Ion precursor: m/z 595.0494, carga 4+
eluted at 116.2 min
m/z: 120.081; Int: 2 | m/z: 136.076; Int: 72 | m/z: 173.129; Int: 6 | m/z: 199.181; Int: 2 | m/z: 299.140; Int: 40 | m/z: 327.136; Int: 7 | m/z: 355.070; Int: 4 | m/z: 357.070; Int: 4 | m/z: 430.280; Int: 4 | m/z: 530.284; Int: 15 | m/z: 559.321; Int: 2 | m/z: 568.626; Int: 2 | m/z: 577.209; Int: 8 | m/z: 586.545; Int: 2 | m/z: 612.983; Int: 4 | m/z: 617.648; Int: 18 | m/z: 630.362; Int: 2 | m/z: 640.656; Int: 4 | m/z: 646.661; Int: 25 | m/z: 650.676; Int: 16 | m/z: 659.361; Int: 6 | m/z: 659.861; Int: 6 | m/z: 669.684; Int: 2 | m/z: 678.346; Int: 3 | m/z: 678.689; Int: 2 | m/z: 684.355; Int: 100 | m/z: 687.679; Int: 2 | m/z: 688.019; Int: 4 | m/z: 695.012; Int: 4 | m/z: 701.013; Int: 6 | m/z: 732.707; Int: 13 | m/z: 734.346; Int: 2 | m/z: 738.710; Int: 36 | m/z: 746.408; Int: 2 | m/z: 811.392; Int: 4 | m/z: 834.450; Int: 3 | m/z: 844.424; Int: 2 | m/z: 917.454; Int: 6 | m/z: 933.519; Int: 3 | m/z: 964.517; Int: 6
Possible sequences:
1. YYTVFDRDNNRVGFAEAARL | very high
Chemical formula: C106H157N31O32
Intensity explained: 75%
Protein's organism: Homo sapiens
Observed mass: 2376.168 Da
Residues whose order the peaks leave open: R7-D8, N9-R11, G13-F14, A17-L20
Identified fragments: {"120.081": "Imm-F", "136.076": "Imm-Y", "299.140": "a(2)", "327.136": "b(2)", "430.280": "y(4)", "530.284": "y(14)^3", "559.321": "y(5)", "568.626": "y(15)^3", "617.648": "y(16)^3", "630.362": "y(6)", "650.676": "y(17)^3", "659.361": "y(12)^2", "659.861": "y(12)^2+i", "684.355": "y(18)^3", "738.710": "y(19)^3", "834.450": "y(8)", "917.454": "y(16)-NH3^2", "933.519": "y(9)"}

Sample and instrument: Biological source: Homo sapiens. The spectra were recorded with HCD fragmentation.